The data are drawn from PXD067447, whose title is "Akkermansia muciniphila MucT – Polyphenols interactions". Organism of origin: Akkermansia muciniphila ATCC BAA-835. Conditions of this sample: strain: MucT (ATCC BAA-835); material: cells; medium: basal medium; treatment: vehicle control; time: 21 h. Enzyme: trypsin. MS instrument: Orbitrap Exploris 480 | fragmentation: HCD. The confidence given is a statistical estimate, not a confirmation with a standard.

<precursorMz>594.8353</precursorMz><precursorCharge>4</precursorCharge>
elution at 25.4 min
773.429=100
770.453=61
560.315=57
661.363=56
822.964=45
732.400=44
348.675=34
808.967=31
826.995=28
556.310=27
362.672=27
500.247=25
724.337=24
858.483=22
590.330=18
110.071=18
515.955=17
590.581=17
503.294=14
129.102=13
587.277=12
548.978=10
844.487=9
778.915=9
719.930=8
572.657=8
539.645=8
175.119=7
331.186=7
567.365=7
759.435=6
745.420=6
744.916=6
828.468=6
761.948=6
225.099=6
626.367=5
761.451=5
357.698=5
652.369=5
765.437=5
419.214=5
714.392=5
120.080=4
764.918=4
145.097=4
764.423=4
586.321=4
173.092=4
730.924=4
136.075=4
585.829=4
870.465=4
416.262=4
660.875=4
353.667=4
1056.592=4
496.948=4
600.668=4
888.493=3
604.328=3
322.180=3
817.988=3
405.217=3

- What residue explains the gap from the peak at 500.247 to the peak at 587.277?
  The peaks are 87.030 apart, matching serine (S) with residue mass 87.032.

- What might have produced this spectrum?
  VREDSHITIRIPAGVATGSQLR (almost certain)

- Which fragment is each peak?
  110.071: H immonium
120.080: b2-NH3^2+
145.097: int(AT-CO)
173.092: int(AT)
175.119: y1
225.099: int(SH)
322.180: y6-H2O^2+
331.186: y6^2+
353.667: b6-H2O^2+
357.698: y7-H2O^2+
362.672: b6^2+
416.262: y3
419.214: b7^2+
496.948: b13^3+
500.247: b4
503.294: y4
515.955: b14^3+
548.978: b15^3+
560.315: y5
572.657: b16^3+
587.277: b5
590.330: precursor-H2O^4+
590.581: precursor-NH3^4+
604.328: b10^2+
626.367: y18^3+
660.875: b11^2+
661.363: y6
714.392: y7-H2O
719.930: y14^2+
724.337: b6
732.400: y7
744.916: b13^2+
745.420: b13^2+ iso1
761.451: y15-H2O^2+
761.948: y15-H2O^2+ iso1
764.423: b14-H2O^2+
764.918: b14-NH3^2+
770.453: y15^2+
773.429: b14^2+
817.988: y16-H2O^2+
822.964: b15^2+
826.995: y16^2+
858.483: b16^2+
888.493: y9

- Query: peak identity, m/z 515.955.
  The annotation at m/z 515.955 is b14^3+, which stands for the first 14 residues (VREDSHITIRIPAG), charge 3+.